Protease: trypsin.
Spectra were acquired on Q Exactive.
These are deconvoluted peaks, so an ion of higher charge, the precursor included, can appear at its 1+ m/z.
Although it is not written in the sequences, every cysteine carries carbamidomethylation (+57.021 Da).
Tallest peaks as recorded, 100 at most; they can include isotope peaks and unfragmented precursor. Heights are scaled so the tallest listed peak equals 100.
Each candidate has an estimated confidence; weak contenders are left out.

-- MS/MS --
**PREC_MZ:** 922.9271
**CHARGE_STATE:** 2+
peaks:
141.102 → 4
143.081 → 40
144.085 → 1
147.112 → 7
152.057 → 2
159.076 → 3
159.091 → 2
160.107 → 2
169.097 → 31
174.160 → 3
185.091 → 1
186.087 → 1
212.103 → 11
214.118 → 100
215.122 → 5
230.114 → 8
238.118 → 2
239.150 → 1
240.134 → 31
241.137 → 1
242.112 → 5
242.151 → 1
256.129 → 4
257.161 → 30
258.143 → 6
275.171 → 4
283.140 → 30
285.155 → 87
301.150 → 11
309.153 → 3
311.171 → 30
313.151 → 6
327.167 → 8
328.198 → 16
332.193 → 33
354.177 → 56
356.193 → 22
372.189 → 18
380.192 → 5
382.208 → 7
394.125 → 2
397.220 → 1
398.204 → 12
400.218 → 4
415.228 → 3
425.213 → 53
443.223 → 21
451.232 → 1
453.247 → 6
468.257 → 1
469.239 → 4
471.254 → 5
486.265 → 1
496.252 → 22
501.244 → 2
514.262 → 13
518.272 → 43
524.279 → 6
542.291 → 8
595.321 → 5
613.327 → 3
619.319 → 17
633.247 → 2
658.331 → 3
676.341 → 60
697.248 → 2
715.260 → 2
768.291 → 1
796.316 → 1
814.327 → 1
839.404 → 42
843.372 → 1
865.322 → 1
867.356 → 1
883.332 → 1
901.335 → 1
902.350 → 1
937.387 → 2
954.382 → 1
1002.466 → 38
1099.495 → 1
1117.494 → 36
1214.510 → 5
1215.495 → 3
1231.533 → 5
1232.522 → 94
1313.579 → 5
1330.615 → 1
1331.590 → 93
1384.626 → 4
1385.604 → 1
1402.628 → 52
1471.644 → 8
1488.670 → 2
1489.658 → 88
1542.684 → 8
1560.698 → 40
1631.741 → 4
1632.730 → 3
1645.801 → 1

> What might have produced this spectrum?
AAAAASAVN[+0.9840]DYYGTWGQK (prob. 99%)

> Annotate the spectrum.
214.118 = b3, 1232.522 = y10, 1331.590 = y11, 1489.658 = y13, 285.155 = b4, 676.341 = y6, 425.213 = b6-H2O, 1402.628 = y12, 518.272 = y4, 839.404 = y7, 143.081 = b2, 1560.698 = y14, 1002.466 = y8, 1117.494 = y9, 332.193 = y3, 257.161 = y2-H2O, 356.193 = b5, 496.252 = b7-H2O, 443.223 = b6, 619.319 = y5, 328.198 = a5, 514.262 = b7, 212.103 = internal AAS-H2O, 301.150 = internal AAAS, 1471.644 = y13-H2O, 1542.684 = y14-H2O, 230.114 = internal AAS, 147.112 = y1, 258.143 = y2-NH3, 595.321 = b8-H2O, 1313.579 = y11-H2O, 215.122 = b3 13C, 1214.510 = y10-H2O, 1384.626 = y12-H2O, 275.171 = y2, 1631.741 = y15, 658.331 = y6-H2O, 159.076 = internal AS, 613.327 = b8, 1215.495 = y10-NH3, 415.228 = a6, 1632.730 = y15 13C, 394.125 = internal N[+0.9840]DY, 501.244 = y4-NH3, 159.091 = imm(W), 186.087 = internal GQ, 486.265 = a7, 144.085 = b2 13C, 1385.604 = y12-NH3

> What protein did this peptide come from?
C3H1-type domain-containing protein (CELE_Y53G8AR.9, Q9N3F7), residues 294 to 311.

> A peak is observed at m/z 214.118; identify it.
Ion b3 is the peak at m/z 214.118: the first 3 residues (AAA), charge 1+.

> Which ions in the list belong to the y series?
y1, y2, y3, y4, y5, y6, y7, y8, y9, y10, y11, y12, y13, y14 and y15.

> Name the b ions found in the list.
b2, b3, b4, b5, b6, b7 and b8.